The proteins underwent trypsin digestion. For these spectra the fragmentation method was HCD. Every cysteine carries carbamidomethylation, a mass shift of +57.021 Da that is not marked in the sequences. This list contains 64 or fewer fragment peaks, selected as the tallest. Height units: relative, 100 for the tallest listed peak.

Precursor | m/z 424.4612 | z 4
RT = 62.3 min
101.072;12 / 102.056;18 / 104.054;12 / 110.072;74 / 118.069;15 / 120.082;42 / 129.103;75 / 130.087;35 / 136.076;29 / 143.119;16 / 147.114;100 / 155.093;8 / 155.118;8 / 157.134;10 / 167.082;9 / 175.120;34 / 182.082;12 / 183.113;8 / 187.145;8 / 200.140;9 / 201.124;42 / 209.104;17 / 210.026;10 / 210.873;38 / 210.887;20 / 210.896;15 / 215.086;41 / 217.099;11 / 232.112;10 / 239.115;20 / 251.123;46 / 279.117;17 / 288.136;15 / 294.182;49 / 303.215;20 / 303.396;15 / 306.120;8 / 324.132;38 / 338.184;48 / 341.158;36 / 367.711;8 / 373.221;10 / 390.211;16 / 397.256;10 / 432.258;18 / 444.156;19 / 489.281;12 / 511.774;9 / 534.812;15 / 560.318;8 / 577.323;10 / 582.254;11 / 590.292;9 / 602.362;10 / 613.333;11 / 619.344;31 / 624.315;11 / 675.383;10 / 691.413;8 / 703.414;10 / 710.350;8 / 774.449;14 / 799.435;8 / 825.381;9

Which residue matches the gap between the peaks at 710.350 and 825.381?
The residue matching the gap of 115.031 is aspartate (D), residue mass 115.027.

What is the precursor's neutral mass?
It is 1693.816 Da, since (m/z − 1.00728) × 4 gives that value.

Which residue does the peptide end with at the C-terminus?
The residue is arginine (R).

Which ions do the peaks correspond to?
101.072 (immonium Q), 102.056 (immonium E), 110.072 (immonium H), 120.082 (immonium F), 136.076 (immonium Y), 175.120 (y(1)), 183.113 (b(2)-H2O), 201.124 (b(2)), 338.184 (b(3)), 582.254 (y(4)), 624.315 (b(6)), 710.350 (y(5)), 825.381 (y(6))

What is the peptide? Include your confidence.
VTHTGQVFDKEDYR - confident

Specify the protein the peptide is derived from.
NADH dehydrogenase [ubiquinone] iron-sulfur protein 6, mitochondrial (ND-13A, Q9VMU0), residues 39 to 52.

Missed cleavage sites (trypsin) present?
Cleavage was missed after K10, for a total of 1.